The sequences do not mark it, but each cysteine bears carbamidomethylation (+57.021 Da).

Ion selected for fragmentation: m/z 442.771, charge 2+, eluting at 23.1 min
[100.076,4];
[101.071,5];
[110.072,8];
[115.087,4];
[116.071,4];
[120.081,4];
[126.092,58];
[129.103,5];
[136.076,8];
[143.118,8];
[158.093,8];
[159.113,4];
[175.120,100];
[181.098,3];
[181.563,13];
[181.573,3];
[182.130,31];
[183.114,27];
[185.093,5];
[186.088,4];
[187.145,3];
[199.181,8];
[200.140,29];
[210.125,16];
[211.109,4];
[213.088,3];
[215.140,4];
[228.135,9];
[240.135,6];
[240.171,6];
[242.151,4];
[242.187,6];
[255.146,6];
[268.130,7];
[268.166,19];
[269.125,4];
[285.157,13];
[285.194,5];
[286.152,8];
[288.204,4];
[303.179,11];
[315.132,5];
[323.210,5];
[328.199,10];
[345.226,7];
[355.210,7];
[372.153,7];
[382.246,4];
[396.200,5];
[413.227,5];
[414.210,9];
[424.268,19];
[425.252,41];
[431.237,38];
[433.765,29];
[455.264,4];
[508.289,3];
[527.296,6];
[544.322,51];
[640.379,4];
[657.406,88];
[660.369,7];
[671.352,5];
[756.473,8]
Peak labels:
* 175.120 = y1
* 303.179 = y2
* 431.237 = y3
* 544.322 = y4
* 657.406 = y5
* 756.473 = y6
* 228.135 = b2
* 158.093 = y1-NH3
* 286.152 = y2-NH3
* 413.227 = y3-H2O
* 414.210 = y3-NH3
* 527.296 = y4-NH3
* 640.379 = y5-NH3
* 210.125 = b2-H2O
* 211.109 = b2-NH3
* 323.210 = b3-H2O
* 101.071 = a1
* 200.140 = a2
* 433.765 = precursor-H2O++
* 242.151 = internal LQ
Suggested sequence: QVLLQQR
Match confidence: 0.99
PTMs: none
Molecular formula: C38H69N13O11
Calculated mass: 883.5240 Da
Explained intensity: 52%
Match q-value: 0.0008

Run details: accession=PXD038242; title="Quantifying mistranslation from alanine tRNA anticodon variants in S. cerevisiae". Derived from Saccharomyces cerevisiae. Experimental condition: material: cells; medium: medium lacking leucine and uracil. Digested with trypsin. The instrument in this experiment was Orbitrap Eclipse; ions were fragmented by HCD.